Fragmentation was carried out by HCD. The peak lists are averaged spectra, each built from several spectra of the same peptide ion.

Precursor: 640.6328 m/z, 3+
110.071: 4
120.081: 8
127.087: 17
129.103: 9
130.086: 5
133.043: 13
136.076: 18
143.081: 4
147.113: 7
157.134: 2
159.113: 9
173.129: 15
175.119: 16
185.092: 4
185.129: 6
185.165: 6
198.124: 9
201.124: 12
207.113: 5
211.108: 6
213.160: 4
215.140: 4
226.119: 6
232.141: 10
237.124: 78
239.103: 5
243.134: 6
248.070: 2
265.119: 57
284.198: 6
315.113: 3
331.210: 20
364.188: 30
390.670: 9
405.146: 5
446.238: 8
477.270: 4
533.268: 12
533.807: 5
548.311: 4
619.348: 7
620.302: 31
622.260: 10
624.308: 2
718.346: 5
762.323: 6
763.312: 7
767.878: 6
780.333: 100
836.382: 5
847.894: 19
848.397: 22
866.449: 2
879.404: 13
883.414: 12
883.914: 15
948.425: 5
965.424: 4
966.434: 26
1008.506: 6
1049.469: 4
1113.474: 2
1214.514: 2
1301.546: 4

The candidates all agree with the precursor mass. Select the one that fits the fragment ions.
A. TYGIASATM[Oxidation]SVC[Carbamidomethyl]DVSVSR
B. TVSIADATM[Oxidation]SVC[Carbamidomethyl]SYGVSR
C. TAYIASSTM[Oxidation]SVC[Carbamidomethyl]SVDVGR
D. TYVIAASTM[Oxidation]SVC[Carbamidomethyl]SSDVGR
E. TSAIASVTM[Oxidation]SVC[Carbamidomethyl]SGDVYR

D - TYVIAASTM[Oxidation]SVC[Carbamidomethyl]SSDVGR.

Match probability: 0.99
Fragment annotation: 175.119 y_1 | 232.141 y_2 | 331.210 y_3 | 446.238 y_4 | 533.268 y_5 | 620.302 y_6 | 780.333 y_7 | 390.670 y_7^2+ | 879.404 y_8 | 966.434 y_9 | 1113.474 y_10 | 1214.514 y_11 | 1301.546 y_12 | 265.119 b_2 | 364.188 b_3 | 477.270 b_4 | 548.311 b_5 | 619.348 b_6 | 762.323 y_7-H2O | 763.312 y_7-NH3 | 948.425 y_9-H2O | 1049.469 y_10-CH4SO | 237.124 a_2 | 143.081 int(AA) | 157.134 int(IA-CO) | 185.129 int(IA) | 185.165 int(VI-CO) | 213.160 int(VI) | 248.070 int(C[Carbamidomethyl]S) | 284.198 int(VIA) | 133.043 imm. C(cam) | 136.076 imm. Y